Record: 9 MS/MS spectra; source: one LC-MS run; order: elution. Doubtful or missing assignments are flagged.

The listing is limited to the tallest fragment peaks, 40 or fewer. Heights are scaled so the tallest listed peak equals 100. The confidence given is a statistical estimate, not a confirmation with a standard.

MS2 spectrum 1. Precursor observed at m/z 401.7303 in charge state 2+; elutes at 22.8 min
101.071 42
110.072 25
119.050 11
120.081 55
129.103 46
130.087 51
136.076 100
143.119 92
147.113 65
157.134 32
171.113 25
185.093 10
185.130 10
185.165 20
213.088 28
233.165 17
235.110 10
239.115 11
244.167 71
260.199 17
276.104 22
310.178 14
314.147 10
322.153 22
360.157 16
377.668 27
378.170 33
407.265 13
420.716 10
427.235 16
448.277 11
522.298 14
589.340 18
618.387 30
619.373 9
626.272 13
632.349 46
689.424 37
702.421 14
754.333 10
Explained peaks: y1 +K at 147.113, y2 +P at 244.167, y6 at 632.349, b2 +AV at 171.113, y1-H2O at 129.103, y1-NH3 at 130.087, a2 at 143.119, int. SGM at 276.104
Call: AVSGMLPK
Probability correct: 90%
Chemical formula: C35H63N9O10S
Bonds covered: 3 of 7
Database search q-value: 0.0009

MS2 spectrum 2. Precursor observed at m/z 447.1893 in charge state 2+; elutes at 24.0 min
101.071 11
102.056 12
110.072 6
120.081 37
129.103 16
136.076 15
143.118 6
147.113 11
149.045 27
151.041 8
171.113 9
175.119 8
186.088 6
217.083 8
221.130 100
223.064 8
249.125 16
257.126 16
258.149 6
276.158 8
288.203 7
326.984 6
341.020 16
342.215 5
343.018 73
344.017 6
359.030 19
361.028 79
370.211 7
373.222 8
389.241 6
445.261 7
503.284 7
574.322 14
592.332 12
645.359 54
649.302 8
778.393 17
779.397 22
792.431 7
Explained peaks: y1 +R at 175.119, y2 +L at 288.203, y5 +MDD at 649.302, a2 at 217.083, imm(E) at 102.056
Call: DEMDDLR
Probability correct: 90%
Chemical formula: C34H56N10O16S
Bonds covered: 3 of 6
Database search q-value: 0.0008
Probably mixed in: TFAANLEK [z=2] - y1 at 147.113, b2 at 249.125, y2 at 276.158, y3 at 389.241, y4 at 503.284, y5 at 574.322, y6 at 645.359

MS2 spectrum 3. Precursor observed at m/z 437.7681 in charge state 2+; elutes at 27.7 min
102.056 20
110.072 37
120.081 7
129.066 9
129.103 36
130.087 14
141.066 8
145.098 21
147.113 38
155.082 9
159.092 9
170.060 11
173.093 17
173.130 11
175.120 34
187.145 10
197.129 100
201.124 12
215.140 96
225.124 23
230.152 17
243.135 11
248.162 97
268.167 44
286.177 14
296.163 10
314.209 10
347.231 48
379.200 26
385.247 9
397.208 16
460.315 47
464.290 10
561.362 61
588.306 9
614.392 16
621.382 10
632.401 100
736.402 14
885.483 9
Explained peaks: y1 +K at 147.113, y2 +T at 248.162, y3 +V at 347.231, y4 +L at 460.315, y5 +T at 561.362, y6 +A at 632.401, b2 +EL at 243.135, y1-H2O at 129.103, y1-NH3 at 130.087, y2-H2O at 230.152, y6-H2O at 614.392, b2-H2O at 225.124, b3-H2O at 296.163, b4-H2O at 397.208, a1 at 102.056, a2 at 215.140, a3 at 286.177, int. AT-CO at 145.098, int. AT-H2O at 155.082, int. AT at 173.093, int. VT-CO at 173.130, int. VT at 201.124, int. TLV at 314.209, int. ATLV at 385.247
Call: ELATLVTK
Probability correct: 99%
Chemical formula: C39H71N9O13
Bonds covered: 6 of 7
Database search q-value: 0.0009

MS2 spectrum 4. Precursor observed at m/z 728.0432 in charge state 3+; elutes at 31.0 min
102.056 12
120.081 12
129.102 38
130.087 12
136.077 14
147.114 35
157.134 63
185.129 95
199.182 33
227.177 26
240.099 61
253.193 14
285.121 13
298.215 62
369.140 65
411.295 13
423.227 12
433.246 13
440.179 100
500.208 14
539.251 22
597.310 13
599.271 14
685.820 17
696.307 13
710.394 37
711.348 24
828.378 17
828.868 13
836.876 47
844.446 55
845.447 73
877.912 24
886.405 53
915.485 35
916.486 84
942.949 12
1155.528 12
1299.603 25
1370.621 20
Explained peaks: y1 +K at 147.114, y4 +SQA at 433.246, y10 at 1155.528, y12 +GS at 1299.603, y13 +A at 1370.621, y13++ at 685.820, y16++ +SNT at 836.876, y17++ +V at 886.405, y18++ +I at 942.949, b2 +AL at 185.129, b3 +L at 298.215, b4 +I at 411.295, y1-H2O at 129.102, y1-NH3 at 130.087, y17-NH3++ at 877.912, a2 at 157.134, imm(Y) at 136.077
Call: ALLIVSNTAGSNSDKDYSQAK
Probability correct: 90%
Chemical formula: C92H152N26O35
Bonds covered: 9 of 20
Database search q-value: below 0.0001

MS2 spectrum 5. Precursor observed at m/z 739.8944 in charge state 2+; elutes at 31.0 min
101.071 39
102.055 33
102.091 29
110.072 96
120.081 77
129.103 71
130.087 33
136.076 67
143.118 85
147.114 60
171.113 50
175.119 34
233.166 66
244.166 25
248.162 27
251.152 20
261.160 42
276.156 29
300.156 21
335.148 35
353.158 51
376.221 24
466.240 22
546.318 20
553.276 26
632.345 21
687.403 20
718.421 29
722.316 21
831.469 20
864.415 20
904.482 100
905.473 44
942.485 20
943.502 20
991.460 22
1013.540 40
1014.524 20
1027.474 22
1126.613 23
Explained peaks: y1 +K at 147.114, y2 +E at 276.156, y6 at 687.403, y8 +YY at 1013.540, y9 +L at 1126.613, y10++ +H at 632.345, b3 +SQH at 353.158, b4 +L at 466.240, b8 at 991.460, y1-H2O at 129.103, y1-NH3 at 130.087, b3-H2O at 335.148, imm(Q) at 101.071, imm(E) at 102.055, imm(H) at 110.072, imm(Y) at 136.076
Call: SQHLYYAQVIEK
Probability correct: 90%
Chemical formula: C68H103N17O20
Bonds covered: 7 of 11
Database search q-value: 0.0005

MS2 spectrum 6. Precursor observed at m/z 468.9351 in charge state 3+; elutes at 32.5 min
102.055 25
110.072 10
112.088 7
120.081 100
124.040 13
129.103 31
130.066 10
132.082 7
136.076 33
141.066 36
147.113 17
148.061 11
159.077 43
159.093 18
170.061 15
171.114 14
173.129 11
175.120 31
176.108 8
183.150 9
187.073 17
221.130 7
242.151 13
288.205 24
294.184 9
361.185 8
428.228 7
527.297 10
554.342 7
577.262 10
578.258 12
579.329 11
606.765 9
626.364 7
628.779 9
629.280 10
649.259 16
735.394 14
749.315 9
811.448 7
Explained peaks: y1 +K at 147.113, y4 +SHG at 428.228, y5 +V at 527.297, y6 +V at 626.364, y1-H2O at 129.103, a2 at 171.114, imm(E) at 102.055, imm(H) at 110.072
Call: TPPIEIQVVSHGK
Probability correct: 90%
Chemical formula: C63H105N17O19
Bonds covered: 4 of 12
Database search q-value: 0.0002

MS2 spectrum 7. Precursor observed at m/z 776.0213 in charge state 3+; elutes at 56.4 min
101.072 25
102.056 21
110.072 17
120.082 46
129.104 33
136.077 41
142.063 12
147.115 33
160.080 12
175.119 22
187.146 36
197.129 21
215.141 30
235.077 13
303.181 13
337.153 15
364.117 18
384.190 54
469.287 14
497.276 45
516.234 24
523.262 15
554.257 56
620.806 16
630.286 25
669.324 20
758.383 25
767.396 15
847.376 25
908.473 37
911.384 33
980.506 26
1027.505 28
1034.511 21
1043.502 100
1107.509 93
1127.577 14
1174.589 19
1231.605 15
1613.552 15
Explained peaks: y1 +R at 175.119, y3 +AG at 303.181, y8 at 911.384, y10 +PV at 1107.509, y10++ at 554.257, b6 at 630.286, y10-CH4SO at 1043.502, imm(Q) at 101.072, imm(E) at 102.056
Call: TDNADILSM(ox)EIPVDMM(ox)QSAGR
Probability correct: 55%
Next best: TDNADILSM(ox)EIPVDM(ox)MQSAGR [35%]
The site of the modification is ambiguous.

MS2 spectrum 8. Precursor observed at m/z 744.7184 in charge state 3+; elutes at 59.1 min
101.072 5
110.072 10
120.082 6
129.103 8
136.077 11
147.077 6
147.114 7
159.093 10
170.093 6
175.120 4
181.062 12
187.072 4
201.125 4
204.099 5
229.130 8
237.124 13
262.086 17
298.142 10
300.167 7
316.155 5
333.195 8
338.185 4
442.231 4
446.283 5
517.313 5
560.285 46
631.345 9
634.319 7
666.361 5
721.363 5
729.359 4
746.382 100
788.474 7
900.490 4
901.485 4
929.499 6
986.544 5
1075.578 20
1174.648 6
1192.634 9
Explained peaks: y1 +K at 147.114, y2 +W at 333.195, y3 +L at 446.283, y4 +A at 517.313, y7 +GTL at 788.474, y11 at 1192.634, y17++ at 929.499, b2 +NM(ox) at 262.086, y1-H2O at 129.103, y8-NH3 at 900.490, y9-H2O at 986.544, int. ISH at 338.185, imm(Q) at 101.072, imm(H) at 110.072, imm(W) at 159.093
Call: NM(ox)LSQISHISTSEGTLALWK
Probability correct: 90%
Chemical formula: C97H158N26O32S
Bonds covered: 8 of 19
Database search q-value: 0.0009

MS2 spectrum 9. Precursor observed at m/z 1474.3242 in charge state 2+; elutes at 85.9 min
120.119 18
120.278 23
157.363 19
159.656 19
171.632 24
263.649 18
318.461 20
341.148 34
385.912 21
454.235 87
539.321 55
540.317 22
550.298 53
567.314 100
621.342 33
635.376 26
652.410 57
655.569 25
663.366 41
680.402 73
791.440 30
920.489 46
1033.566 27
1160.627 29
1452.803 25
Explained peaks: y5 at 550.298, y6 +A at 621.342, y8 +GL at 791.440, y9 +E at 920.489, y10 +I at 1033.566, b4 at 454.235, b5 +L at 567.314, b6 +L at 680.402, b6-NH3 at 663.366, a5 at 539.321, int. PEN at 341.148
Call: LPENLLPLQSGIGNIANAVIEGLAGAQFK
Probability correct: 90%
Chemical formula: C133H219N35O40
Bonds covered: 8 of 28
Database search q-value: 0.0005

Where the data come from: Sample organism: Saccharomyces cerevisiae. Experimental condition: material: mitochondria; genotype: fmp40 deletion; method: Orbitrap Exploris 480, DDA positive mode. Peptides were produced with trypsin as the protease. Fragmentation was done with HCD.